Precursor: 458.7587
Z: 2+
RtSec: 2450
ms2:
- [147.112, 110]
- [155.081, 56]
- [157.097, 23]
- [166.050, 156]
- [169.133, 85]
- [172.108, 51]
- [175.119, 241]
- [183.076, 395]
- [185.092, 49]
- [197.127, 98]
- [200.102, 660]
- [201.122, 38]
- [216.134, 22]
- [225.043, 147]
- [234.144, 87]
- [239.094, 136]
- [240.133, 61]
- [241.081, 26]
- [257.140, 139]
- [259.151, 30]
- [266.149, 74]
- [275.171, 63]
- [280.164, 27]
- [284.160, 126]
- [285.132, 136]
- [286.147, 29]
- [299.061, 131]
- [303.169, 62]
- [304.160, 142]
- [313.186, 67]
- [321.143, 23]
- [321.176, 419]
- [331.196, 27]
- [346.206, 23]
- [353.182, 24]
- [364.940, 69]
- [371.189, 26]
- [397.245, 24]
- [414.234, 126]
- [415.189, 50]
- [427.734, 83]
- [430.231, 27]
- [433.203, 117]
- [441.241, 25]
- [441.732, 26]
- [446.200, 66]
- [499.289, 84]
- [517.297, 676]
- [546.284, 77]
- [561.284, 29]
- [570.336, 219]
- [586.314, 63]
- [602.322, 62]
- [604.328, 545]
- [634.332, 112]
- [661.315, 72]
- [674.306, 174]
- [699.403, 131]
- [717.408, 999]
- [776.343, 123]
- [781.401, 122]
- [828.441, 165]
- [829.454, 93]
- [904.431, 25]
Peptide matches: {"AQLSPVSSK": "99%"}
Modifications: none | Molecular formula: C39H69N11O14 | Calculated monoisotopic mass: 915.5025 Da | Precursor error: +0.3 ppm | Explained intensity: 62% | Cleavages seen: 6 of 8 | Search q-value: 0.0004 | Observed mass: 915.503 Da | Residues whose order the peaks leave open: A1-Q2, P5-V6
Peak identities: 147.11 -> y1 | 157.10 -> int(SP-CO) | 169.13 -> int(PV-CO) | 172.11 -> a2 | 183.08 -> b2-NH3 | 185.09 -> int(SP) | 197.13 -> int(PV) | 200.10 -> b2 | 201.12 -> int(LS) | 216.13 -> y2-H2O | 234.14 -> y2 | 259.15 -> y5++ | 266.15 -> int(SPV-H2O) | 284.16 -> int(SPV) | 303.17 -> y3-H2O | 313.19 -> b3 | 321.18 -> y3 | 371.19 -> int(SPVS) | 397.25 -> int(LSPV) | 414.23 -> y8-H2O++ | 499.29 -> y5-H2O | 517.30 -> y5 | 586.31 -> y6-H2O | 604.33 -> y6 | 699.40 -> y7-H2O | 717.41 -> y7 | 828.44 -> y8-NH3

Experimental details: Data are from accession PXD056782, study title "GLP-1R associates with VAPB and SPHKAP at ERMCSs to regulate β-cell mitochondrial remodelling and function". The sample comes from Rattus norvegicus. Protease for the digest: trypsin. Instrument used: Q Exactive. Fragmentation used: HCD.